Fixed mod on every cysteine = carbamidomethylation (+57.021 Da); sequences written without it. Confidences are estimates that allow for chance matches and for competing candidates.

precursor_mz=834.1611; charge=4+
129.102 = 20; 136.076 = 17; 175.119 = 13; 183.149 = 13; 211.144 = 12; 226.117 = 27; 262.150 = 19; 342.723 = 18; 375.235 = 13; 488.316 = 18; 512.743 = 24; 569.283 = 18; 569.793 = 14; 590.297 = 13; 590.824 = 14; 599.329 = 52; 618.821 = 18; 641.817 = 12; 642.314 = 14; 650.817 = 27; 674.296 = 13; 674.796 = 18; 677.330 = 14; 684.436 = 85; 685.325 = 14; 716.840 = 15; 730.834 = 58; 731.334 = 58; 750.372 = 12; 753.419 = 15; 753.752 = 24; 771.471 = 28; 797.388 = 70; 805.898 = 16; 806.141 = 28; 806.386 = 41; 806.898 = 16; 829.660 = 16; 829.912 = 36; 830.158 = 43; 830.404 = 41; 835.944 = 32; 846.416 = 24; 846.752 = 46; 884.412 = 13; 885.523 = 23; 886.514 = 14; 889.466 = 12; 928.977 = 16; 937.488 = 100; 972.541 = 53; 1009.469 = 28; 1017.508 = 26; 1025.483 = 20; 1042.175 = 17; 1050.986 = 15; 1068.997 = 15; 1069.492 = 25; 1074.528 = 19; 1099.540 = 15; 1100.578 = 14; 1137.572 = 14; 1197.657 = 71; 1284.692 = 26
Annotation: imm(Y) = 136.076; y1+ = 175.119; a2+ = 183.149; b2+ = 211.144; PQ internal = 226.117; y2+ = 262.150; y6++ = 342.723; y3+ = 375.235; y4+ = 488.316; b9++ = 569.283; y11-NH3++ = 590.824; y11++ = 599.329; b10-H2O++ = 641.817; b10-NH3++ = 642.314; b10++ = 650.817; y6+ = 684.436; b11++ = 730.834; b11++ 13C = 731.334; y7+ = 771.471; b6+ = 797.388; prec-H2O++++ = 829.660; prec-NH3++++ = 829.912; prec-NH3++++ 13C = 830.158; prec-NH3++++ 13C2 = 830.404; y22+++ = 846.416; y22+++ 13C = 846.752; y8+ = 885.523; y17-NH3++ = 928.977; y17++ = 937.488; y9+ = 972.541; b8+ = 1009.469; y18++ = 1017.508; b16++ = 1025.483; b17++ = 1068.997; b17++ 13C = 1069.492; b9+ = 1137.572; y11+ = 1197.657; y12+ = 1284.692
Candidates, best first:
  LPEWRDPDKYCPSYNKSPQSNSPVLLSR [confident]
Formula: C147H225N41O46S
Calculated monoisotopic mass: 3332.6248 Da
Error: -2.9 ppm
Intensity explained: 72%
Bond coverage: 16 of 27
Protein: Abasic site processing protein HMCES (HMCES, Q96FZ2)
Organism: Homo sapiens
Observed mass: 3332.615 Da
Residues whose order the peaks leave open: L1-P2, E3-D6, P7-D8, P12-K16, P18-Q19, P23-V24

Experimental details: The material is from Homo sapiens. Recorded for this sample: extract: whole proteome; method: triplex SILAC (light/medium/heavy), basic reversed-phase fractionation, Q Exactive; silac mix: light lenalidomide 1 uM, medium lenalidomide 10 uM, heavy DMSO; fraction: 12. The sample was digested using trypsin. Ion dissociation was performed by HCD.